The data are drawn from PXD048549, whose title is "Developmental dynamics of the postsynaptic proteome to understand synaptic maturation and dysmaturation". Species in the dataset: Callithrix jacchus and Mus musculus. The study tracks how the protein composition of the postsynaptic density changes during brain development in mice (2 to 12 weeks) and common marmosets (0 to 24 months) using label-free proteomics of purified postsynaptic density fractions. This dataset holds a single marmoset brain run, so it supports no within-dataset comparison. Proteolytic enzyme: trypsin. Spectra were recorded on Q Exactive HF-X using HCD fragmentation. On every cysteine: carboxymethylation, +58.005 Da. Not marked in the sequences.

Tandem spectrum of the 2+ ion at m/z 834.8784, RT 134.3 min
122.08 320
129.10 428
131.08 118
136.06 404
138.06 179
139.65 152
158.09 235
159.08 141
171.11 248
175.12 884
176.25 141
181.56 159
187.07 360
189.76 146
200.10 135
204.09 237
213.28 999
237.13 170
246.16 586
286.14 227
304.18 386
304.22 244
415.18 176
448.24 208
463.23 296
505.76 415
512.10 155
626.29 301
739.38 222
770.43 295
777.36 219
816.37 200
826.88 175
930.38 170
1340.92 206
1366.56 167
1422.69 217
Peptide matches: {"DAVEEDDRIYGGSSR": "very high, 99%"}
Modified residues: none | Molecular formula: C67H105N21O29 | Cleavages seen: 10 of 14 | Species: Callithrix jacchus | Observed mass: 1667.742 Da
Annotated peaks: y1 = 175.12, y9++ = 505.76, b2 = 187.07, y6 = 626.29, y5 = 463.23, y1-NH3 = 158.09, b3 = 286.14, y7 = 739.38, y14++ = 777.36, y8++ = 448.24, b4 = 415.18, b8 = 930.38, a2 = 159.08